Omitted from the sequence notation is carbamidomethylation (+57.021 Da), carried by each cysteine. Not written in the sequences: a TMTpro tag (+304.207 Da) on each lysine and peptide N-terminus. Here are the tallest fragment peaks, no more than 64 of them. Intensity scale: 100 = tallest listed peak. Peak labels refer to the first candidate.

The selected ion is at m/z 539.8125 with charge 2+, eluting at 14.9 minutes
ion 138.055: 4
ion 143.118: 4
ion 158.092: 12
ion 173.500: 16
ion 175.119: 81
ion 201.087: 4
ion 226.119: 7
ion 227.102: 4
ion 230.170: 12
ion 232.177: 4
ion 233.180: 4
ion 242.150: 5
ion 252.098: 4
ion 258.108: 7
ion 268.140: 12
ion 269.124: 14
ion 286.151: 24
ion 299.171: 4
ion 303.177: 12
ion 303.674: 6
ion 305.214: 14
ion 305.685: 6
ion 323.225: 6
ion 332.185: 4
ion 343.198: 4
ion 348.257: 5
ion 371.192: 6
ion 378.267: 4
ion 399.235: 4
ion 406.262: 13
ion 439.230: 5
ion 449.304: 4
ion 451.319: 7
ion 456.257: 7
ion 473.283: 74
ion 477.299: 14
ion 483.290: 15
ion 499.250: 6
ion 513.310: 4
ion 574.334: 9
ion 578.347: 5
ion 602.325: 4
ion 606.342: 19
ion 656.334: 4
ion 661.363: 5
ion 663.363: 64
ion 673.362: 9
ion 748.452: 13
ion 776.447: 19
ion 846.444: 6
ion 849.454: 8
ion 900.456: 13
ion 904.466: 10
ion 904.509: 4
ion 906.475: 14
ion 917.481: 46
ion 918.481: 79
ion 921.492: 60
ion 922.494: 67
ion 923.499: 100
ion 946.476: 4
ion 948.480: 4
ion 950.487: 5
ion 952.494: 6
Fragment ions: 158.092 = y(1)-NH3; 175.119 = y(1); 258.108 = internal-AEG; 286.151 = y(2)-NH3; 299.171 = internal-GLQ; 303.177 = y(2); 305.214 = cleaved tag; 371.192 = internal-AEGL; 378.267 = a(1); 399.235 = y(3)-NH3; 406.262 = b(1); 449.304 = a(2); 456.257 = y(4)-NH3; 473.283 = y(4); 477.299 = b(2); 578.347 = a(3); 602.325 = y(5); 606.342 = b(3); 656.334 = y(6)-NH3; 663.363 = b(4); 673.362 = y(6); 748.452 = a(5); 776.447 = b(5); 904.509 = b(6)
Sequence: TAEGLQR, confident, 99%
Formula: C39[13C]7H80N12[15N]2O15
Calculated monoisotopic mass: 1077.6103 Da
Explained intensity: 41%
Bond coverage: 6 of 6
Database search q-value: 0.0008
Protein match: Junction mediating and regulatory protein, p53 cofactor (Jmy, M0R8J3)
Organism: Rattus norvegicus
Order not shown by the fragments: none

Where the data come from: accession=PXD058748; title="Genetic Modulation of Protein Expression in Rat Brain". Organism: Rattus norvegicus. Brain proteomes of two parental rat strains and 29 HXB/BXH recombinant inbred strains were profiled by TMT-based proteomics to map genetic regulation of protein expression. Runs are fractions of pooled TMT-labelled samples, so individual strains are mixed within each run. Conditions of this sample: material: whole brain. Peptides were generated by digestion with trypsin. The spectra come from Orbitrap Fusion, and fragmentation was by HCD.